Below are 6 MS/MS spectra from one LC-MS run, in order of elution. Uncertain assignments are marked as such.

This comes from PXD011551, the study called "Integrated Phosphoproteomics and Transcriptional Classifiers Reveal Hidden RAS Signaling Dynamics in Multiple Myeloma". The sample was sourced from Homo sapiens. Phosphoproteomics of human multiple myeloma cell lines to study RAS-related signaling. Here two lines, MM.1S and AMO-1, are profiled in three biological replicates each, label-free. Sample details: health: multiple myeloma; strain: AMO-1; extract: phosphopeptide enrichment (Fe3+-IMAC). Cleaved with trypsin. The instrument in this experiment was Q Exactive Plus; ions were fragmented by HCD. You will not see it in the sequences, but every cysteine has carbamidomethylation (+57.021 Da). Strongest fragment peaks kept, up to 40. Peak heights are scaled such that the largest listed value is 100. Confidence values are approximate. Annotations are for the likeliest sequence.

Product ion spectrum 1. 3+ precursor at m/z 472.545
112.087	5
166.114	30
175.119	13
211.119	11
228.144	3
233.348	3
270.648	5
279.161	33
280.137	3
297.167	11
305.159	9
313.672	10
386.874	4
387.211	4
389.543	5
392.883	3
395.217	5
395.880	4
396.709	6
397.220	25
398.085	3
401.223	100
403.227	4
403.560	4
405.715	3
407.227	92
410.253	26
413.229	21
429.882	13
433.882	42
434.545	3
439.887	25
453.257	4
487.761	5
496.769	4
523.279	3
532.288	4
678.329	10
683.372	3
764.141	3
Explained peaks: 175.119 -> y1+ +R; 166.114 -> y2++ +R; 279.161 -> y4++ +PE; 228.144 -> b2+ +AR; 270.648 -> y4-NH3++; 313.672 -> y5-H3PO4++; 405.715 -> y7-H3PO4++; 211.119 -> b2-NH3+; 297.167 -> b3-H3PO4+; 410.253 -> b4-H3PO4+; 439.887 -> precursor-H3PO4+++; 112.087 -> imm. R-NH3
Best match: ARS[Phospho]LPSS[Phospho]PERR
Match confidence: very likely, 95%
Observed mass: 1414.613 Da | Residues the ladder does not order: A1-R2, S3-S7, P8-E9

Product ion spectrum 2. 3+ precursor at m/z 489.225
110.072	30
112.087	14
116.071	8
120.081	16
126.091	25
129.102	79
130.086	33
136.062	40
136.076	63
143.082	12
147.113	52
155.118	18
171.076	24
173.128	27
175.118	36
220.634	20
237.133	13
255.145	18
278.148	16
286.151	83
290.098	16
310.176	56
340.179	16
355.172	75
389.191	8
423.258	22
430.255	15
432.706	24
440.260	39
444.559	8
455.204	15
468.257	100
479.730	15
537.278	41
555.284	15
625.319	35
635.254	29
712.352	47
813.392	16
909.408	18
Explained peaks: 147.113 -> y1+ +K; 310.176 -> y2+ +Y; 423.258 -> y3+ +L; 625.319 -> y5+ +SD; 712.352 -> y6+ +S; 813.392 -> y7+ +T; 286.151 -> b2+ +RE; 129.102 -> y1-H2O+; 130.086 -> y1-NH3+; 355.172 -> b3-H3PO4+; 468.257 -> b4-H3PO4+; 555.284 -> b5-H3PO4+; 635.254 -> b5-H2O+; 278.148 -> b5-H3PO4++; 290.098 -> internal-SSD; 112.087 -> imm. R-NH3; 136.076 -> imm. Y
Best match: RES[Phospho]LSTSSDLYK
Match confidence: near certain, 99%
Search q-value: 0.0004 | Observed mass: 1464.653 Da | Residues the ladder does not order: R1-E2, S3-S5, S8-D9

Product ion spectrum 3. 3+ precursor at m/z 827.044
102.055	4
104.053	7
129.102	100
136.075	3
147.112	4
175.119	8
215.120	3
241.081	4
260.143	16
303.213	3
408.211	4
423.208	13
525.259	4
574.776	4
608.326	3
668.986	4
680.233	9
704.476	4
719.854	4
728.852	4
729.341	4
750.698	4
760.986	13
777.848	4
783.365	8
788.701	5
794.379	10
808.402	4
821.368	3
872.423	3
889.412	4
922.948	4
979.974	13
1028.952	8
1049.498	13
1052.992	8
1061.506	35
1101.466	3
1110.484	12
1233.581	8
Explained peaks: 147.112 -> y1+ +K; 408.211 -> y4+ +SSS; 608.326 -> y6+ +SL; 1049.498 -> y10+; 525.259 -> y10++; 1233.581 -> y12+ +PS; 1028.952 -> y19++; 1110.484 -> y20++ +Y; 783.365 -> y21+++ +K; 260.143 -> b2+ +MK; 423.208 -> b3+ +Y; 129.102 -> y1-H2O+; 872.423 -> y17-H3PO4++; 922.948 -> y18-H3PO4++; 979.974 -> y19-H3PO4++; 1061.506 -> b9-H2O+; 574.776 -> b10-H3PO4++; 794.379 -> precursor-H3PO4+++; 821.368 -> precursor-NH3+++; 102.055 -> imm. E; 104.053 -> imm. M; 136.075 -> imm. Y
Best match: MKYNTEGRVS[Phospho]PSPSQESLSSSK
Match confidence: very likely, 90%
Observed mass: 2478.110 Da | Residues the ladder does not order: N4-S10, P11-S12, P13-E16, S17-L18

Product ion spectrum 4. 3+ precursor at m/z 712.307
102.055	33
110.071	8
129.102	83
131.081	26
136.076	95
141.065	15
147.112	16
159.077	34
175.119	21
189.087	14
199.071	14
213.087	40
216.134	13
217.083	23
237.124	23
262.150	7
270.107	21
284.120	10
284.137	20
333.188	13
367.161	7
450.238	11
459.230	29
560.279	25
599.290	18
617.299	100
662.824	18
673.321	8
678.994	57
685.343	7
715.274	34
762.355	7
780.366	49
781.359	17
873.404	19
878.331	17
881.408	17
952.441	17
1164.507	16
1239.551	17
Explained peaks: 175.119 -> y1+ +R; 262.150 -> y2+ +S; 333.188 -> y3+ +A; 715.274 -> y7+; 878.331 -> y8+ +Y; 159.077 -> b2+ +AS; 873.404 -> b8+; 459.230 -> y5-H3PO4+; 560.279 -> y6-H3PO4+; 617.299 -> y7-H3PO4+; 780.366 -> y8-H3PO4+; 881.408 -> y9-H3PO4+; 1164.507 -> y12-H3PO4+; 141.065 -> b2-H2O+; 270.107 -> b3-H2O+; 952.441 -> b9-H2O+; 1239.551 -> b12-H2O+; 131.081 -> a2+; 189.087 -> internal-SE-CO; 199.071 -> internal-SE-H2O; 213.087 -> internal-PD; 216.134 -> internal-SK; 217.083 -> internal-SE; 284.137 -> internal-PW; 102.055 -> imm. E; 136.076 -> imm. Y
Best match: ASESSKPWPDATYGTGS[Phospho]ASR
Match confidence: very likely, 90%
Alternative assignments: ASESSKPWPDATYGT[Phospho]GSASR (long shot, 5%)
The site of the modification is ambiguous.
Observed mass: 2133.899 Da | Residues the ladder does not order: A1-S2, E3-W8, P9-T12, G14-S17

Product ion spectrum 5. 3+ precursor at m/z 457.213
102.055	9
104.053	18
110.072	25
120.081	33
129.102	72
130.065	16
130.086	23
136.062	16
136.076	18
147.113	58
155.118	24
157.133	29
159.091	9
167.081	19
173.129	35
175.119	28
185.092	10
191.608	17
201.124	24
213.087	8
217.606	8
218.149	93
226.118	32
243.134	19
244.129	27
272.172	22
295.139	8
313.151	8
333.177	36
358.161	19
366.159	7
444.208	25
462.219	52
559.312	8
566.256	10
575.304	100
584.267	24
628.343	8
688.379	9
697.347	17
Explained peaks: 147.113 -> y1+ +K; 218.149 -> y2+ +A; 333.177 -> y3+ +D; 462.219 -> y4+ +E; 575.304 -> y5+ +L; 244.129 -> b2+ +DK; 129.102 -> y1-H2O+; 130.086 -> y1-NH3+; 201.124 -> y2-NH3+; 444.208 -> y4-H2O+; 226.118 -> b2-H2O+; 313.151 -> b3-H3PO4+; 584.267 -> b6-H3PO4+; 697.347 -> b7-H3PO4+; 167.081 -> internal-PS-H2O; 185.092 -> internal-PS; 243.134 -> internal-LE; 358.161 -> internal-LED; 102.055 -> imm. E
Best match: DKS[Phospho]PSSLLEDAK
Match confidence: likely, 80%
Alternative assignments: DKSPS[Phospho]SLLEDAK (long shot, 15%); DKSPSS[Phospho]LLEDAK (long shot, 5%)
The site of the modification is ambiguous.
Observed mass: 1368.617 Da

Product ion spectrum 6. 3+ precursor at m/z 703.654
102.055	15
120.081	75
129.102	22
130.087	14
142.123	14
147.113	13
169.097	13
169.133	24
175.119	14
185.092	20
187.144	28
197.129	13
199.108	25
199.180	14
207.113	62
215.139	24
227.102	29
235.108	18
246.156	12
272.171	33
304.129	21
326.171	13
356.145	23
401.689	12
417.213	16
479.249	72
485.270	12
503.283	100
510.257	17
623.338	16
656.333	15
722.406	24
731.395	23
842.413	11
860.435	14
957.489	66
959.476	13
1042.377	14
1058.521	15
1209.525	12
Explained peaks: 147.113 -> y1+ +K; 503.283 -> y5+; 731.395 -> y7+ +EV; 860.435 -> y8+ +E; 957.489 -> y9+ +P; 479.249 -> y9++; 235.108 -> b2+ +SF; 129.102 -> y1-H2O+; 130.087 -> y1-NH3+; 485.270 -> y5-H2O+; 304.129 -> b3-H3PO4+; 417.213 -> b4-H3PO4+; 207.113 -> a2+; 169.133 -> internal-VP-CO; 197.129 -> internal-VP; 199.108 -> internal-TP; 227.102 -> internal-PE; 326.171 -> internal-EVP; 356.145 -> internal-PEE; 102.055 -> imm. E; 120.081 -> imm. F
Best match: SFS[Phospho]LSSNFTTPEEVPTGTK
Match confidence: toss-up, 55%
Alternative assignments: SFSLSS[Phospho]NFTTPEEVPTGTK (long shot, 20%); SFSLS[Phospho]SNFTTPEEVPTGTK (long shot, 15%)
The site of the modification is ambiguous.
Observed mass: 2107.940 Da